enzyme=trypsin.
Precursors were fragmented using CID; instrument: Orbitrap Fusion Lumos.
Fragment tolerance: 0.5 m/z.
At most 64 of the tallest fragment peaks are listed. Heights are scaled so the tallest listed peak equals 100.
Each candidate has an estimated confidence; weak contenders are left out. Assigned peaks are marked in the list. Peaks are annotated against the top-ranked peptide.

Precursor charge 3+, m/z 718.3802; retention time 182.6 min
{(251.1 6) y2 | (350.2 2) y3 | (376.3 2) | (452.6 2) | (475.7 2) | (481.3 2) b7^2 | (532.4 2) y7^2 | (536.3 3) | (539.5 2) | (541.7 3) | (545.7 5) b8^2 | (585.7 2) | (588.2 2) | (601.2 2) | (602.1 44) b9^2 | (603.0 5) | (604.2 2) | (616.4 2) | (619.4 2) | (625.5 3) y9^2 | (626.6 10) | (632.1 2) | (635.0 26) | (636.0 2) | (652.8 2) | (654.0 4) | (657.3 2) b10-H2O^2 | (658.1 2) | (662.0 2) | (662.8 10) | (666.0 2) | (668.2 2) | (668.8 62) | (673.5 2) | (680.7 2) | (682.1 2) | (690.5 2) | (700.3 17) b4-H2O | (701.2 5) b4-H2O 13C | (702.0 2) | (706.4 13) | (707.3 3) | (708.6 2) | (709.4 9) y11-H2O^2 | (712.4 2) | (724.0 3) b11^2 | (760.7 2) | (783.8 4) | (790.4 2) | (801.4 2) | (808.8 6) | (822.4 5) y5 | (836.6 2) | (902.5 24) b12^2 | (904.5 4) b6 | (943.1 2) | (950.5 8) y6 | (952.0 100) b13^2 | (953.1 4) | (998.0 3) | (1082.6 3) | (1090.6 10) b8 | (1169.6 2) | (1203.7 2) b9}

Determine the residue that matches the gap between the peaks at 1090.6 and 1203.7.
The residue mass of leucine or isoleucine (L/I) is 113.1, which matches the gap of 113.1.

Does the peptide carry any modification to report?
Yes. Modification list: a TMT 6/10/11-plex tag on the N-terminus and a TMT 6/10/11-plex tag on K12.

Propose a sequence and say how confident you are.
[TMT6plex]-NFINDAGEIQDK[TMT6plex]VTM, 0.99

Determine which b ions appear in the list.
b6, b7, b8, b9, b11, b12 and b13.

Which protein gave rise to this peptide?
Enoyl-CoA delta isomerase 2 (Eci3, A0A0G2K277), residues 166 to 180; number of other genes with the same peptide: 1.

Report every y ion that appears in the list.
y2, y3, y5, y6, y7 and y9.

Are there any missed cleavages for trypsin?
1 in total, after K12.